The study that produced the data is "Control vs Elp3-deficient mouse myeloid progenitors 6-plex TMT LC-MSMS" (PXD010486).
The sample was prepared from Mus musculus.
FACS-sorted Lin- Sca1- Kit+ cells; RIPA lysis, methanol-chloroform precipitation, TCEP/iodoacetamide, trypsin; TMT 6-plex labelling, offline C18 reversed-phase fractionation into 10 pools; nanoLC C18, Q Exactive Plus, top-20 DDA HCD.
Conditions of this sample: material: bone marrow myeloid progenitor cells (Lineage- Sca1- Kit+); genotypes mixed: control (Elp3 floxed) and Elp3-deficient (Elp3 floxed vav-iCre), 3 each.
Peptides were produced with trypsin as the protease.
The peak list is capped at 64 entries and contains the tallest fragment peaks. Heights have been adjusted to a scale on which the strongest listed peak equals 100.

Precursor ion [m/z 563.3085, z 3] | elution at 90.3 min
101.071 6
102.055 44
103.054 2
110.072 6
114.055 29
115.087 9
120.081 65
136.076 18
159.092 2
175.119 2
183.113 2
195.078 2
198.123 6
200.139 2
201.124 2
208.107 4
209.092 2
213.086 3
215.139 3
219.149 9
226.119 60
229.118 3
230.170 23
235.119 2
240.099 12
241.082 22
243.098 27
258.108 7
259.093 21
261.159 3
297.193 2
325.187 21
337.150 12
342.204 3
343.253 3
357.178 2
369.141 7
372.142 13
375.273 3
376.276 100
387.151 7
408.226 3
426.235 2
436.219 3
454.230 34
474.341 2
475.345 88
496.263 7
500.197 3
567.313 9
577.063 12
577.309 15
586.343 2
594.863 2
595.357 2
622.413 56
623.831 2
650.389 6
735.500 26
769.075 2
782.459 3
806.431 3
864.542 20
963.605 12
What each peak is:
376.276 y1
475.345 y2
622.413 y3
735.500 y4
864.542 y5
963.605 y6
594.863 y8++
114.055 b1
243.098 b2
372.142 b3
500.197 b4
586.343 y8-NH3++
650.389 y9-NH3++
198.123 QP-CO internal
201.124 VE-CO internal
226.119 QP internal
229.118 VE internal
240.099 EQ-H2O internal
241.082 EE-H2O internal
258.108 EQ internal
259.093 EE internal
261.159 LF internal
325.187 PQV internal
342.204 VEL internal
357.178 QVE internal
369.141 EEQ-H2O internal
387.151 EEQ internal
454.230 PQVE internal
567.313 PQVEL internal
101.071 immonium Q
102.055 immonium E
120.081 immonium F
230.170 intact tag
Match: [Acetyl]-AEEQPQVELFVK[TMT6plex] (confidence 0.99)
Modified residues: acetylation on the N-terminus and a TMT 6/10/11-plex tag on K12; Elemental formula: C74[13C]4H123N16[15N]O24; Monoisotopic mass: 1686.9031 Da; Precursor error: +0.3 ppm; Share of listed intensity explained: 83%; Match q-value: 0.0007; Species: Mus musculus; Precursor neutral mass: 1686.904 Da; Order not fixed by the main ion series: P5-Q6